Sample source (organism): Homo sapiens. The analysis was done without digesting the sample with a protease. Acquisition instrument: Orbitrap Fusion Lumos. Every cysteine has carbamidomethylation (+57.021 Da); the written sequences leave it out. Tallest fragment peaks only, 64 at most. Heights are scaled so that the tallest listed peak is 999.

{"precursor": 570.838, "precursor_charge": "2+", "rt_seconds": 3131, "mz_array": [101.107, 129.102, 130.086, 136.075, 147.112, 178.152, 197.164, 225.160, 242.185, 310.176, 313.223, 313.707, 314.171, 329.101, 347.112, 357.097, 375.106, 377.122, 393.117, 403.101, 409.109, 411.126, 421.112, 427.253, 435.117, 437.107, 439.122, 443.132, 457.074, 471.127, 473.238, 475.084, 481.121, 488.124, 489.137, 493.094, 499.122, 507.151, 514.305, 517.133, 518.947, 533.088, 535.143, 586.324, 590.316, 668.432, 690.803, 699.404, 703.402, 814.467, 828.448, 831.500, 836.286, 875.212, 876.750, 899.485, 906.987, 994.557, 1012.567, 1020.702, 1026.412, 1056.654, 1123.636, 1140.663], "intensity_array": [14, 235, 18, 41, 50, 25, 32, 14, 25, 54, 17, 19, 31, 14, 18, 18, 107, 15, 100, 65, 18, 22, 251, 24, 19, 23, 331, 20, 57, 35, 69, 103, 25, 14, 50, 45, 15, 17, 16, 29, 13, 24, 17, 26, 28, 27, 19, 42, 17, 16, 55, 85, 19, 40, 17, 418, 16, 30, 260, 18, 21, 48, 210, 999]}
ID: KLAEILYYK 0.99
Species: Homo sapiens
Order not fixed by the main ion series: none
Explained peaks:
mz,ion
147.112,y1
310.176,y2
473.238,y3
586.324,y4
699.404,y5
828.448,y6
899.485,y7
1012.567,y8
242.185,b2
313.223,b3
668.432,b6
831.500,b7
994.557,b8
129.102,y1-H2O
130.086,y1-NH3
225.160,b2-NH3
814.467,b7-NH3
101.107,a1
1140.663,parent
314.171,internal LAE
427.253,internal LAEI
136.075,immonium Y